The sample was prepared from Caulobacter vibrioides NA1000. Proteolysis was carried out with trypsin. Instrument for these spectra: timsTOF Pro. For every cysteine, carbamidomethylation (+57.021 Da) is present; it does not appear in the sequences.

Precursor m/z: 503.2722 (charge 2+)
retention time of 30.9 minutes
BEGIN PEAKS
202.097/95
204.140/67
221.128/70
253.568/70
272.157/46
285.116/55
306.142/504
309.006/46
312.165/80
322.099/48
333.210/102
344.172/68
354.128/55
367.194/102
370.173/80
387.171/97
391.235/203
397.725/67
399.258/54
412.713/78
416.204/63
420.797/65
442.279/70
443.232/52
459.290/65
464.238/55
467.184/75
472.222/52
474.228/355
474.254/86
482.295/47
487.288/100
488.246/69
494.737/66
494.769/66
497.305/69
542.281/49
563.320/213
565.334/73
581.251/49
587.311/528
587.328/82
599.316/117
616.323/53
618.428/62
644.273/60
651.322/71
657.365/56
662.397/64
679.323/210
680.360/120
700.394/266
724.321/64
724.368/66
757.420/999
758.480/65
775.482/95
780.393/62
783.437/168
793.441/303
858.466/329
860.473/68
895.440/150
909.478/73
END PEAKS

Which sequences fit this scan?
FTGLLSPDR [confident, 99%]

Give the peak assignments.
a2 (221.13), internal-TGL (272.16), b3 (306.14), y3-NH3 (370.17), y4 (474.23), y5 (587.31), y6 (700.39), y7 (757.42), y8 (858.47)

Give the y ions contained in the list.
y4, y5, y6, y7 and y8.

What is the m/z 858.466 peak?
m/z 858.466 corresponds to y8, i.e. the last 8 residues (TGLLSPDR), charge 1+.